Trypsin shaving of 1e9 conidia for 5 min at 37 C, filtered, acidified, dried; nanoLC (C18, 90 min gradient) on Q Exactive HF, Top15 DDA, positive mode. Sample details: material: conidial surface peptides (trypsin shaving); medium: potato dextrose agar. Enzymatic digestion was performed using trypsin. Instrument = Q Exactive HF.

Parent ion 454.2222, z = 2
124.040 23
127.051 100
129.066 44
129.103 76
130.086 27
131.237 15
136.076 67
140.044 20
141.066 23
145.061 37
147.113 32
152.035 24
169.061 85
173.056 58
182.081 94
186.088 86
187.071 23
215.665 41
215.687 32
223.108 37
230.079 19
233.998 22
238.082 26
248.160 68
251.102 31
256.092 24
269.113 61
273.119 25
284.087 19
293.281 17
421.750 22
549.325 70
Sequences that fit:
  GDGESTLTK - 99%
Formula: C36H62N10O17; Precursor error: +0.4 ppm; Bond coverage: 5 of 8; Neutral mass: 906.430 Da; Order taken from the database: G1-D2, S5-L7
Assignments:
147.11,y1+
248.16,y2+
549.33,y5+
173.06,b2+
230.08,b3+
129.10,y1-H2O+
130.09,y1-NH3+
145.06,a2+